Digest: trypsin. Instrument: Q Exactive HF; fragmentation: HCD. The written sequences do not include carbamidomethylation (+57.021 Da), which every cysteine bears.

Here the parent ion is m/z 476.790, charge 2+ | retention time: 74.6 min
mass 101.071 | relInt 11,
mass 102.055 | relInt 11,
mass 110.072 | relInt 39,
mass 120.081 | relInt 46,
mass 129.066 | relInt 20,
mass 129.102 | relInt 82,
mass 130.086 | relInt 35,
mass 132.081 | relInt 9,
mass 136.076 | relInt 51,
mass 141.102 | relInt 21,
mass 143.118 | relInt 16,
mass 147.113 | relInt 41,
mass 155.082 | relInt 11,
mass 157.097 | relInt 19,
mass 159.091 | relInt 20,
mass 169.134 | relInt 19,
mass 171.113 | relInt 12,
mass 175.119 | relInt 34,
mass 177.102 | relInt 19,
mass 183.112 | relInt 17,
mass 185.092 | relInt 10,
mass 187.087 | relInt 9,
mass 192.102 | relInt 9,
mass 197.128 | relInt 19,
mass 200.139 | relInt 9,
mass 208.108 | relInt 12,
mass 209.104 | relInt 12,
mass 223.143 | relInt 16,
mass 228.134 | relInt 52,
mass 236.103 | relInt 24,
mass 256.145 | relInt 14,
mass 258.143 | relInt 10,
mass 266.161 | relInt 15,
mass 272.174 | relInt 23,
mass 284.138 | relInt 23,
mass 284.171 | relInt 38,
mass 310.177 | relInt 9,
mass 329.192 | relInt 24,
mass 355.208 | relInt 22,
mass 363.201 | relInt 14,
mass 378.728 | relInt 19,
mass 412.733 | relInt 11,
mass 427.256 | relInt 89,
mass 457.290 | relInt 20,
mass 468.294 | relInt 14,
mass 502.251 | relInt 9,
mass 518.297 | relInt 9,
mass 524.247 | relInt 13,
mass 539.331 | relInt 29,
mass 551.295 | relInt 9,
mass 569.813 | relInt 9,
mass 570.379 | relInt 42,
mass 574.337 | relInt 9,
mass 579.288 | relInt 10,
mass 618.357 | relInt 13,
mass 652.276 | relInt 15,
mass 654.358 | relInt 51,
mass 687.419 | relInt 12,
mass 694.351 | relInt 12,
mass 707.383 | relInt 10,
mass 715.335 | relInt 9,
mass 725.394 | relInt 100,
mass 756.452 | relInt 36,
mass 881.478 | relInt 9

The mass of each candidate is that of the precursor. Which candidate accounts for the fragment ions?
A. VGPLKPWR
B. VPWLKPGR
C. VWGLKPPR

Option: B; peptide: VPWLKPGR.

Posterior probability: 99%
Peak labels: 427.256 -> y7++, 570.379 -> y5, 756.452 -> y6, 175.119 -> y1, 329.192 -> y3, 355.208 -> a3, 159.091 -> imm. W, 457.290 -> y4, 378.728 -> y6++, 169.134 -> a2, 197.128 -> b2